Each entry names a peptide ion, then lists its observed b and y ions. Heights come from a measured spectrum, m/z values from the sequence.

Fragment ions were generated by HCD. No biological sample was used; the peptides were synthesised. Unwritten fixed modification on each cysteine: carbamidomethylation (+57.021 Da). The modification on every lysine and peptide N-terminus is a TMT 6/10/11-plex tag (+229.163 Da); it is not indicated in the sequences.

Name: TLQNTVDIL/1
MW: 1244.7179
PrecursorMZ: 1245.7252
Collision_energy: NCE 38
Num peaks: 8
331.2179 999 b1
444.3019 729 b2
572.3605 769 b3
686.4034 709 b4
787.4511 480 b5
886.5195 150 b6
1001.5465 809 b7
1114.6306 50 b8

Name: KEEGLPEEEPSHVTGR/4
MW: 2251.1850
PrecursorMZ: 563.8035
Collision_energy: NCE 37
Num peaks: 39
175.1190 140 y1
232.1404 50 y2
285.1613 390 y5++
294.2177 20 b1++
328.6774 120 y6++
333.1881 340 y3
358.7390 50 b2++
377.2037 330 y7++
423.2603 100 b3++
432.2565 529 y4
441.7250 20 y8++
451.7710 330 b4++
506.2463 20 y9++
508.3130 999 b5++
556.8394 80 b6++
569.3154 270 y5
587.4281 20 b1
607.6525 30 b12+++
619.2940 50 y11++
621.3607 859 b7++
656.3475 310 y6
685.8820 809 b8++
693.3651 30 b15+++
704.3468 10 y13++
716.4707 20 b2
750.4033 609 b9++
753.4002 579 y7
798.9297 60 b10++
842.4457 80 b11++
845.5133 20 b3
882.4428 50 y8
902.5347 60 b4
1011.4854 50 y9
1015.6188 200 b5
1140.5280 30 y10
1237.5808 30 y11
1241.7142 20 b7
1370.7567 10 b8
1499.7993 10 b9

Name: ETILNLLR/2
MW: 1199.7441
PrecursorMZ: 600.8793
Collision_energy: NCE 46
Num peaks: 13
175.1190 999 y1
288.2030 120 y2
359.2128 370 b1
401.2871 70 y3
460.2605 729 b2
515.3300 80 y4
573.3445 959 b3
628.4141 100 y5
686.4286 679 b4
741.4981 70 y6
800.4716 659 b5
842.5458 170 y7
913.5556 60 b6

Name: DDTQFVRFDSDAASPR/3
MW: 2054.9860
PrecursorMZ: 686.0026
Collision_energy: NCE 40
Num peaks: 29
175.1190 230 y1
272.1717 240 y2
345.1971 180 b1
359.2037 70 y3
430.2408 70 y4
460.2241 440 b2
501.2780 929 y5
546.2878 150 b7++
561.2718 190 b3
610.8046 20 y11++
616.3049 70 y6
619.8220 20 b8++
677.3354 529 b9++
684.3387 30 y12++
689.3303 549 b4
703.3369 430 y7
720.8515 50 b10++
748.3680 30 y13++
778.3649 999 b11++
798.8919 340 y14++
813.8835 320 b12++
818.3639 180 y8
836.3987 340 b5
849.4020 180 b13++
856.4053 170 y15++
892.9181 100 b14++
935.4672 140 b6
941.4445 60 b15++
965.4323 250 y9

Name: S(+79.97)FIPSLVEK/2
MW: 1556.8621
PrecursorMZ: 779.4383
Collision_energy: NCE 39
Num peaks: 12
376.2757 460 y1
397.1686 220 b1
451.2814 40 y6++
505.3183 360 y2
544.2370 30 b2
604.3867 230 y3
657.3210 190 b3
717.4708 100 y4
804.5028 90 y5
901.5556 999 y6
1014.6396 80 y7
1161.7081 60 y8

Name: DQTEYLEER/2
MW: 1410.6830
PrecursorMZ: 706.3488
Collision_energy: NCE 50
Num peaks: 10
175.1190 999 y1
304.1616 539 y2
345.1971 599 b1
433.2041 40 y3
473.2557 380 b2
574.3034 320 b3
703.3460 619 b4
709.3515 80 y5
866.4093 90 b5
1067.5004 30 y8

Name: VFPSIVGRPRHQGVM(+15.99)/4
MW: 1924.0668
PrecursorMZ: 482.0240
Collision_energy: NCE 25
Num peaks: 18
166.0532 310 y1
265.1216 30 y2
329.2386 200 b1
384.8734 30 y10+++
422.5680 50 y11+++
476.3070 759 b2
483.9296 190 y13+++
492.6314 60 b11+++
527.2722 290 y9++
535.3176 70 b12+++
554.3248 150 b13+++
576.8064 999 y10++
587.3475 819 b14+++
633.3484 450 y11++
660.3918 310 b4
676.8644 430 y12++
725.3908 70 y13++
773.4759 80 b5

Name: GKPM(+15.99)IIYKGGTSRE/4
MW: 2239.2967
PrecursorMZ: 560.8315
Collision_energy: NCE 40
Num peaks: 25
148.0604 166 y1
287.1917 143 b1
304.1616 71 y2
322.7284 999 b2++
371.2548 71 b3++
391.1936 71 y3
444.7725 214 b4++
482.2747 119 y7++
501.3145 285 b5++
545.6805 119 b8+++
549.2627 71 y5
557.8566 95 b6++
563.8063 309 y8++
564.6877 48 b9+++
583.6948 48 b10+++
606.2842 309 y6
617.3774 95 b11+++
620.3484 262 y9++
646.3881 95 b12+++
652.0447 119 y13+++
676.8904 190 y10++
798.9345 48 y12++
963.5421 48 y7
1126.6053 48 y8
1239.6895 24 y9

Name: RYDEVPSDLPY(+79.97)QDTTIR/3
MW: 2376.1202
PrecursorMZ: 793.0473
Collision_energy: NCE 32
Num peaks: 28
175.1190 70 y1
288.2030 20 y2
332.6844 210 b3++
389.2507 20 y3
397.2057 230 b4++
446.7399 200 b5++
490.2984 120 y4
495.2663 60 b6++
537.2368 480 y8++
538.7823 50 b7++
593.7788 60 y9++
596.2958 999 b8++
605.3253 30 y5
652.8378 270 b9++
664.3616 30 b3
701.3642 20 b10++
733.3839 30 y6
743.3347 50 y12++
822.8790 10 b11++
892.4726 90 b5
944.4218 20 b13++
976.4136 30 y7
1073.4663 240 y8
1186.5504 80 y9
1191.5844 90 b8
1304.6685 40 b9
1388.6094 20 y11
1485.6621 40 y12

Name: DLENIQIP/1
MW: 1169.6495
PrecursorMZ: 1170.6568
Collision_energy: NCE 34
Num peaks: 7
345.1971 250 b1
458.2812 120 b2
587.3238 310 b3
701.3668 729 b4
814.4508 529 b5
942.5094 999 b6
1055.5934 220 b7

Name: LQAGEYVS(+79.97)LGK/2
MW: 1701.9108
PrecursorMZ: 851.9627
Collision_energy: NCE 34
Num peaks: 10
343.2543 829 b1
376.2757 999 y1
433.2972 430 y2
471.3128 619 b2
542.3500 280 b3
546.3813 240 y3
599.3714 120 b4
728.4140 500 b5
891.4774 330 b6
990.5458 140 b7